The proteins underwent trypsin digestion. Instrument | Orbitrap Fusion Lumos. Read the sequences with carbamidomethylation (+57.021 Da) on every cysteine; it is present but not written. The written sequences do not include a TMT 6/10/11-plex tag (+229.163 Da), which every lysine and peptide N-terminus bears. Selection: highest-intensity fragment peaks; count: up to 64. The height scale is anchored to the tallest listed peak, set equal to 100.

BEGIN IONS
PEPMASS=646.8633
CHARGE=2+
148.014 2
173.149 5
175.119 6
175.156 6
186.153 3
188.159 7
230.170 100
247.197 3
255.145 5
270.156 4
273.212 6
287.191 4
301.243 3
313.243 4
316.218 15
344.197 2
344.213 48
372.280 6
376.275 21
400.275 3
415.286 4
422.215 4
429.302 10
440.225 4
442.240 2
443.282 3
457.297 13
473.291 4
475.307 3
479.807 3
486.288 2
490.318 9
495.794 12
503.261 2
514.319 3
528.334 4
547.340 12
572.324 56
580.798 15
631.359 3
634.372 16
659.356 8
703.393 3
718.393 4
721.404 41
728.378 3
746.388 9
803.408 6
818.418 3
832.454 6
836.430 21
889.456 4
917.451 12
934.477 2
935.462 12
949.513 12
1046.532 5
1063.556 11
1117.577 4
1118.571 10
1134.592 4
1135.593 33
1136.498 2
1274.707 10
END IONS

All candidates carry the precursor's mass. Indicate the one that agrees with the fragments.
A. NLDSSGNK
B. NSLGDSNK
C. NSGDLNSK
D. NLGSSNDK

It's A: NLDSSGNK. b and y ions that find a matching peak: 14 for A, 6 for B, 4 for C and 7 for D.

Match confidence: 99%
Peak identities:
cleaved tag: 230.170
a(1): 316.218
b(1): 344.213
y(1): 376.275
a(2): 429.302
b(2): 457.297
y(2)-NH3: 473.291
y(2): 490.318
y(3): 547.340
b(3): 572.324
a(4): 631.359
y(4): 634.372
b(4): 659.356
y(5)-H2O: 703.393
a(5): 718.393
y(5): 721.404
b(5)-H2O: 728.378
b(5): 746.388
b(6): 803.408
y(6)-H2O: 818.418
y(6): 836.430
a(7): 889.456
b(7): 917.451
y(7): 949.513